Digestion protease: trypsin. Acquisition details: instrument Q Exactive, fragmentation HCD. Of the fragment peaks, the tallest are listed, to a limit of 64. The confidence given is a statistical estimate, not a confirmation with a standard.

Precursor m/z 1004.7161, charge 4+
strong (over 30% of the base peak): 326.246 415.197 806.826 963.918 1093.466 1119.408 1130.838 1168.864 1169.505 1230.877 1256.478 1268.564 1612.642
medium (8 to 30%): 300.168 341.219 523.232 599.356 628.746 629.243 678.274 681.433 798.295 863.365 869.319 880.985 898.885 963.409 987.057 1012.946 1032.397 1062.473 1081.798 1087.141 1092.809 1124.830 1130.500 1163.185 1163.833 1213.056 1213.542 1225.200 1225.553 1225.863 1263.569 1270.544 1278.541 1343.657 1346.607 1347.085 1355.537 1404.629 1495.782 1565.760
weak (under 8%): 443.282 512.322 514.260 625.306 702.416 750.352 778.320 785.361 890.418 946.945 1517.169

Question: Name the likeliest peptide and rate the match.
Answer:
* LVLWDINEDLNHETAEVVEALGAEVHSYAC[Carbamidomethyl]DC[Carbamidomethyl]TSR (99%)

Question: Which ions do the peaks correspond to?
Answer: 1168.864 -> y31^3+, 1230.877 -> y32^3+, 1256.478 -> y10, 1119.408 -> y9, 415.197 -> int LWD, 326.246 -> b3, 806.826 -> y14^2+, 1268.564 -> y33^3+, 1612.642 -> y14, 1130.838 -> y30^3+ iso1, 523.232 -> y4, 898.885 -> y16^2+, 1092.809 -> y29^3+, 1012.946 -> y18^2+, 863.365 -> y15^2+, 1062.473 -> y19^2+, 869.319 -> y7, 1213.056 -> y22^2+, 1032.397 -> y8, 963.409 -> y17^2+, 1565.760 -> b28-NH3^2+, 798.295 -> y6, 628.746 -> y10^2+, 300.168 -> int LW, 1130.500 -> y30^3+, 1355.537 -> y11, 678.274 -> y11^2+, 1517.169 -> y27^2+, 778.320 -> y13^2+, 946.945 -> b16^2+, 512.322 -> b4

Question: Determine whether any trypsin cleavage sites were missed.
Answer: No, none.

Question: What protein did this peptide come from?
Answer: Short-chain dehydrogenase/reductase 3 (NEMVEDRAFT_v1g109498, A7S945), residues 63 to 97.

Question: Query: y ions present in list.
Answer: y4, y6, y7, y8, y9, y10, y11, y13, y14, y15, y16, y17, y18, y19, y22, y27, y29, y30, y31, y32 and y33.